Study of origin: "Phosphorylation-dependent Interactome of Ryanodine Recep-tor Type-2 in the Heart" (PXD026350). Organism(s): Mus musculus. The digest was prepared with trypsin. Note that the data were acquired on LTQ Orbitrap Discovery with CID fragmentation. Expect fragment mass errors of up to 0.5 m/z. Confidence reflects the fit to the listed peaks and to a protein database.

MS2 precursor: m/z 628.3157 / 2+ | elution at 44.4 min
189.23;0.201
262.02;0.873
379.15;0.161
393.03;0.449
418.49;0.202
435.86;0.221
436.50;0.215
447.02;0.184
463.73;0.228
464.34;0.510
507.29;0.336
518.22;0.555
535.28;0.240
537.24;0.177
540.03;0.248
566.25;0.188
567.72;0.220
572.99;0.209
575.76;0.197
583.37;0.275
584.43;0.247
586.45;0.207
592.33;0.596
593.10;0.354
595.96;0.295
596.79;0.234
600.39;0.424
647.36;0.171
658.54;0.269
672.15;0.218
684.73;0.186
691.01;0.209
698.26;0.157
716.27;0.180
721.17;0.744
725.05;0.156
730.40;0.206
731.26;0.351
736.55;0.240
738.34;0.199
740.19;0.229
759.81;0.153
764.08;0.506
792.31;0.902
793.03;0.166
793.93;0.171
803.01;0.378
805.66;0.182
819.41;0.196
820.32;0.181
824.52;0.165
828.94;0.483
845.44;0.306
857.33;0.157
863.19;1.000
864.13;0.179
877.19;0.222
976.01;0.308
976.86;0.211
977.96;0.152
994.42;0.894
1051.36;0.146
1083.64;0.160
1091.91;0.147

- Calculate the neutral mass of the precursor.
  Using (m/z − 1.00728) × 2, the mass is 1254.617 Da.

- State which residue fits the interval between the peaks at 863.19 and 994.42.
  The peaks are 131.23 apart, matching methionine (M) with residue mass 131.04.

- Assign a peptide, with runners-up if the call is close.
  (+57.02)-FGMAATLAGTMK (0.85)

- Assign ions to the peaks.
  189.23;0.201 unknown
262.02;0.873 b2
379.15;0.161 y3
393.03;0.449 b3
418.49;0.202 unknown
435.86;0.221 unknown
436.50;0.215 unknown
447.02;0.184 unknown
463.73;0.228 unknown
464.34;0.510 b4
507.29;0.336 y5
518.22;0.555 unknown
535.28;0.240 b5
537.24;0.177 unknown
540.03;0.248 unknown
566.25;0.188 unknown
567.72;0.220 unknown
572.99;0.209 unknown
575.76;0.197 unknown
583.37;0.275 unknown
584.43;0.247 unknown
586.45;0.207 unknown
592.33;0.596 unknown
593.10;0.354 unknown
595.96;0.295 unknown
596.79;0.234 unknown
600.39;0.424 unknown
647.36;0.171 unknown
658.54;0.269 unknown
672.15;0.218 unknown
684.73;0.186 unknown
691.01;0.209 unknown
698.26;0.157 unknown
716.27;0.180 unknown
721.17;0.744 y7
725.05;0.156 unknown
730.40;0.206 unknown
731.26;0.351 b7-H2O
736.55;0.240 unknown
738.34;0.199 unknown
740.19;0.229 unknown
759.81;0.153 unknown
764.08;0.506 unknown
792.31;0.902 y8
793.03;0.166 unknown
793.93;0.171 unknown
803.01;0.378 unknown
805.66;0.182 unknown
819.41;0.196 unknown
820.32;0.181 unknown
824.52;0.165 unknown
828.94;0.483 unknown
845.44;0.306 unknown
857.33;0.157 unknown
863.19;1.000 y9
864.13;0.179 y9 13C
877.19;0.222 b9
976.01;0.308 unknown
976.86;0.211 unknown
977.96;0.152 unknown
994.42;0.894 y10
1051.36;0.146 y11
1083.64;0.160 unknown
1091.91;0.147 unknown

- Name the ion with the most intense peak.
  m/z 863.19 = y9; the last 9 residues (AATLAGTMK), charge 1+.

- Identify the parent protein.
  Very long-chain specific acyl-CoA dehydrogenase, mitochondrial (Acadvl, P50544), residues 343 to 354.

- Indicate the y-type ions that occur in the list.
  y3, y5, y7, y8, y9, y10 and y11.